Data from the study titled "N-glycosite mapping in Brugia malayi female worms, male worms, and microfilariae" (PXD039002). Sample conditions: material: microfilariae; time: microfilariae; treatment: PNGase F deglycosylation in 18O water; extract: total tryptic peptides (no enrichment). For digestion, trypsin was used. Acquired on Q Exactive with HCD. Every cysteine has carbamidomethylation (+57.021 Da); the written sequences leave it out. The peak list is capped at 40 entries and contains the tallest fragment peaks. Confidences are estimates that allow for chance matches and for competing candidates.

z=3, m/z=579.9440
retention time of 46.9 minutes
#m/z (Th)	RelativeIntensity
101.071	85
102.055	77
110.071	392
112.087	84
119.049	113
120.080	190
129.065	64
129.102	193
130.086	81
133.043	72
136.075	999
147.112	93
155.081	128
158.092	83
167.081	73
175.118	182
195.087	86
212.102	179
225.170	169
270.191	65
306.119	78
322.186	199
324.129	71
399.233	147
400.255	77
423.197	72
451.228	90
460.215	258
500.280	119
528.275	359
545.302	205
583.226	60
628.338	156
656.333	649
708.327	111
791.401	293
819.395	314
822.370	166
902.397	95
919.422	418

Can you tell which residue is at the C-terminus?
Arginine, symbol R.

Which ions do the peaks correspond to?
  175.12 y_1 +R
  322.19 y_2 +F
  451.23 y_3 +E
  708.33 y_5 +QE
  822.37 y_6 +N
  919.42 y_7 +P
  460.22 y_7 2+
  270.19 b_2 +RL
  399.23 b_3 +E
  528.28 b_4 +E
  656.33 b_5 +Q
  819.40 b_6 +Y
  158.09 y_1-NH3
  902.40 y_7-NH3
  500.28 a_4
  628.34 a_5
  791.40 a_6
  212.10 int. PN
  101.07 imm(Q)
  102.06 imm(E)
  112.09 imm(R-NH3)
  120.08 imm(F)
  136.08 imm(Y)

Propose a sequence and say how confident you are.
  RLEEQYPNQEEFR (firm, 99%)

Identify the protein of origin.
Fibronectin type III domain containing protein (Bm4801, A0A4E9F3V9), residues 4080 to 4092 (shared; other genes: 1).

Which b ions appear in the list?
b2, b3, b4, b5 and b6.

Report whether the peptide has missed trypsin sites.
Number missed: 1, directly after R1.